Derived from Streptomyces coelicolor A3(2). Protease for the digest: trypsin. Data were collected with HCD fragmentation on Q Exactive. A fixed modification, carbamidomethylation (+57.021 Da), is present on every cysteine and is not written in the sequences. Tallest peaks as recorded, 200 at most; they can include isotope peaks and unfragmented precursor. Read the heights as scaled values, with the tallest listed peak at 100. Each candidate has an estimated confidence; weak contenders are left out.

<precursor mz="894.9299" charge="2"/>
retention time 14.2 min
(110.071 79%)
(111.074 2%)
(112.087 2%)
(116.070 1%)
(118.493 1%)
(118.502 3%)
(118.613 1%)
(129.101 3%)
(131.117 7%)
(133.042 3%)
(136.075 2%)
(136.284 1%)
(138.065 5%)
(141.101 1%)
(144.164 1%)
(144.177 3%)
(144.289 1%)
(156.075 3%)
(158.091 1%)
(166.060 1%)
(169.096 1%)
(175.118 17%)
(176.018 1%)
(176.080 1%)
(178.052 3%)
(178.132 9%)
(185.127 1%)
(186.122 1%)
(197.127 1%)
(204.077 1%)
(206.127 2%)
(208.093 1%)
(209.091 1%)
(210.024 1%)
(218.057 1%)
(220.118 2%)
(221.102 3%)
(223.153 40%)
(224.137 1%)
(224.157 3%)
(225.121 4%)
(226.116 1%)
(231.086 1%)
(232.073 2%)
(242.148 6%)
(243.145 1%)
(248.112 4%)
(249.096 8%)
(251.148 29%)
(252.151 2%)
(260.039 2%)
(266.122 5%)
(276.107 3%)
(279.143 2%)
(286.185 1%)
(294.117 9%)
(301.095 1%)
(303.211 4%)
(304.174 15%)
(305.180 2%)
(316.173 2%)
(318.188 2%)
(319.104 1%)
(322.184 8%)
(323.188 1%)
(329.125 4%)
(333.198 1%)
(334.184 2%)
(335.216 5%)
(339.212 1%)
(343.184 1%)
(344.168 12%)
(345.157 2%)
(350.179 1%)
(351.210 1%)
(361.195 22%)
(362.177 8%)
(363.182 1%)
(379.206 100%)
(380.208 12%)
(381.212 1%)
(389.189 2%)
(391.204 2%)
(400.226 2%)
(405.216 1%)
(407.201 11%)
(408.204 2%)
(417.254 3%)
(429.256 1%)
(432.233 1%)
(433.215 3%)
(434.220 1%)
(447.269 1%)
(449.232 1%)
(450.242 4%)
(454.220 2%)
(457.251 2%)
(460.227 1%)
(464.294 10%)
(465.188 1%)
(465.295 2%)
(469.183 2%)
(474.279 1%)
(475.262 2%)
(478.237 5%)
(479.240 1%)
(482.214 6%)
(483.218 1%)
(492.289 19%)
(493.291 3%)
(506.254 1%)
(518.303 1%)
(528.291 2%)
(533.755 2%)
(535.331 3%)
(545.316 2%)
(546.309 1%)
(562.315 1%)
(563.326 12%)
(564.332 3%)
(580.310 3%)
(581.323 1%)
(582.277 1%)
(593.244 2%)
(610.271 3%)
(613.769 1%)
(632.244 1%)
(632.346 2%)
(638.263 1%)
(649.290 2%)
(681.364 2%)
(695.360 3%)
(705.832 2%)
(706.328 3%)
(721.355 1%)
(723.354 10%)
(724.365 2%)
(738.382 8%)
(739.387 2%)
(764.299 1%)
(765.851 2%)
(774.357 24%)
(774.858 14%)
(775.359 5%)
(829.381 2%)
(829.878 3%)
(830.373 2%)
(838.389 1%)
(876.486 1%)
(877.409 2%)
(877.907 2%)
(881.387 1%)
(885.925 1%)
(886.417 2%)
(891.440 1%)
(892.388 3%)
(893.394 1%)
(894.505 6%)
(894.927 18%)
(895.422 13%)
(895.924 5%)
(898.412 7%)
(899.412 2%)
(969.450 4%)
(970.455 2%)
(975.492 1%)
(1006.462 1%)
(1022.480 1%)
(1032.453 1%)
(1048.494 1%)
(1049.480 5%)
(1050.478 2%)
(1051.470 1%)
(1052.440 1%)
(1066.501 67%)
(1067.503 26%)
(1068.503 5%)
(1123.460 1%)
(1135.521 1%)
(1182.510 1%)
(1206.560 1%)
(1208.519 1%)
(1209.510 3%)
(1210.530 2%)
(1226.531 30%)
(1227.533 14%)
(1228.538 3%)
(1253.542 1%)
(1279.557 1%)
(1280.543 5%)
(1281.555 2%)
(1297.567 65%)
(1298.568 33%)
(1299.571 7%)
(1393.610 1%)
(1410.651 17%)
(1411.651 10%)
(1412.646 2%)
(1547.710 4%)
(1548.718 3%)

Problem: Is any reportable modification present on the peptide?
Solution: No reportable modification.

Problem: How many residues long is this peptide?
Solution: Length: 15 residues.

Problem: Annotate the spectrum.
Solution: 175.12: y1 +R, 303.21: y2 +K, 417.25: y3 +N, 580.31: y4 +Y, 681.36: y5 +T, 738.38: y6 +G, 898.41: y7 +C, 969.45: y8 +A, 1066.50: y9 +P, 533.76: y9^2, 1226.53: y10 +C, 613.77: y10^2, 1297.57: y11 +A, 649.29: y11^2, 1410.65: y12 +I, 705.83: y12^2, 1547.71: y13 +H, 774.36: y13^2, 838.39: y14^2 +Q, 242.15: b2 +LQ, 379.21: b3 +H, 492.29: b4 +I, 563.33: b5 +A, 723.35: b6 +C, 891.44: b8 +PA, 158.09: y1-NH3, 286.19: y2-NH3, 400.23: y3-NH3, 721.36: y6-NH3, 881.39: y7-NH3, 1048.49: y9-H2O, 1049.48: y9-NH3, 1208.52: y10-H2O, 1209.51: y10-NH3, 1279.56: y11-H2O, 1280.54: y11-NH3, 765.85: y13-NH3^2, 829.38: y14-H2O^2, 829.88: y14-NH3^2, 224.14: b2-H2O, 225.12: b2-NH3, 361.20: b3-H2O, 362.18: b3-NH3, 474.28: b4-H2O, 475.26: b4-NH3, 545.32: b5-H2O, 706.33: b6-NH3, 351.21: a3, 464.29: a4, 535.33: a5, 695.36: a6, 885.93: precursor-H2O^2, 886.42: precursor-NH3^2, 894.93: precursor^2, 141.10: int. PA-CO, 169.10: int. PA, 185.13: int. IA, 204.08: int. AC-CO, 218.06: int. CG, 223.15: int. HI-CO, 232.07: int. AC, 243.15: int. NK, 251.15: int. HI, 266.12: int. QH, 301.10: int. CGT-H2O, 319.10: int. CGT, 322.18: int. HIA, 329.13: int. ACP, 345.16: int. IAC, 450.24: int. QHIA, 482.21: int. HIAC, 110.07: Imm-H, 112.09: Imm-R-NH3, 133.04: Imm-C(cam), 136.08: Imm-Y, 111.07: Imm-H+i, 224.16: int. HI-CO+i, 252.15: int. HI+i, 323.19: int. HIA+i, 363.18: b3-NH3+i, 380.21: b3+i, 381.21: b3+2i, 465.30: a4+i, 483.22: int. HIAC+i, 493.29: b4+i, 564.33: b5+i, 739.39: y6+i, 774.86: y13^2+i, 775.36: y13^2+2i, 830.37: y14-NH3^2+i, 895.42: precursor^2+i, 895.92: precursor^2+2i, 899.41: y7+i, 970.46: y8+i, 1050.48: y9-NH3+i, 1067.50: y9+i, 1068.50: y9+2i, 1227.53: y10+i, 1228.54: y10+2i, 1281.56: y11-NH3+i, 1298.57: y11+i, 1299.57: y11+2i, 1411.65: y12+i, 1412.65: y12+2i, 1548.72: y13+i

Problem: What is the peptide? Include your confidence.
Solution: LQHIACPACGTYNKR (99%)

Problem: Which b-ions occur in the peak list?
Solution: b2, b3, b4, b5, b6 and b8.

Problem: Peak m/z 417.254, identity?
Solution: That's y3 at m/z 417.254, in other words the last 3 residues (NKR), charge 1+.

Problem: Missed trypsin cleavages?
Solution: 1, after K14.

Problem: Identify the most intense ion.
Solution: It is b3 at m/z 379.206: the first 3 residues (LQH), charge 1+.